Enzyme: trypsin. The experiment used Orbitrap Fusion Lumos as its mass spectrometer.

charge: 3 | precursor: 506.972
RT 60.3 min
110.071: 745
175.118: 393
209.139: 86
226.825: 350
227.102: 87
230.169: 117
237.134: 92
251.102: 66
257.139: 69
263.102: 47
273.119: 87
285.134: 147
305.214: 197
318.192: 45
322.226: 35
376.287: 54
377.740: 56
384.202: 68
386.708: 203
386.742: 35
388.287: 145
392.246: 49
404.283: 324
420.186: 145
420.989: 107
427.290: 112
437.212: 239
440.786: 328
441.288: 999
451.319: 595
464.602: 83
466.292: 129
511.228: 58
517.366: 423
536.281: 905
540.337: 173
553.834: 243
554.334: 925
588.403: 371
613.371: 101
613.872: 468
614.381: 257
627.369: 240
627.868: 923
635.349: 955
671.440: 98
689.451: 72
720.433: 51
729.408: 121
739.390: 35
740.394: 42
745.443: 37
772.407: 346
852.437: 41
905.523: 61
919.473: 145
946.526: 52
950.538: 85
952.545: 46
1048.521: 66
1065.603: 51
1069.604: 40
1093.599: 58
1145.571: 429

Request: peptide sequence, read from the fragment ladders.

Precursor at m/z 506.972 and 3+, hence neutral mass 1517.894 Da.

The y series is read from the C-terminus and starts from water plus a proton (19.018):
y1 451.319: +432.301 = K(+304.21)
y2 614.381: +163.062 = Y
y3 729.408: +115.027 = D
How far from the last y ion to MH+? 789.49 = a gap, left open

Take a proton (1.007) as the start and read the b series from the N-terminus:
b1 404.283: +403.276 = V with the terminal +304.21
b2 517.366: +113.083 = L/I
b3 588.403: +71.037 = A
b4 689.451: +101.048 = T
b6 905.523: +216.072 = a gap consistent with D + T, or E + S
Between the last b ion and the whole peptide (MH+ - H2O): 595.37 = a gap consistent with K(+304.21) + Y

From b 689.451, y 729.408 and the neutral mass: 101.05 = T

The peptide assignment is [+304.2071]-VLATTDYK[+304.2071], for which the calculated mass is 1517.895 Da. The masses do not tell L from I, so that choice is not read from the ladders.

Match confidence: secure
Labelled peaks:
305.214: cleaved tag
376.287: a1
404.283: b1
451.319: y1
517.366: b2
588.403: b3
614.381: y2
671.440: b4-H2O
689.451: b4
729.408: y3
905.523: b6
Probably co-isolated: [+304.2071]-SGK[+304.2071]PEFHVVFDR, 4+, precursor 507.29. Ions: y1 175.118, y3 437.212, y4 536.281, y5 635.349, y6 772.407, y7 919.473, y8 1048.521, y9 1145.571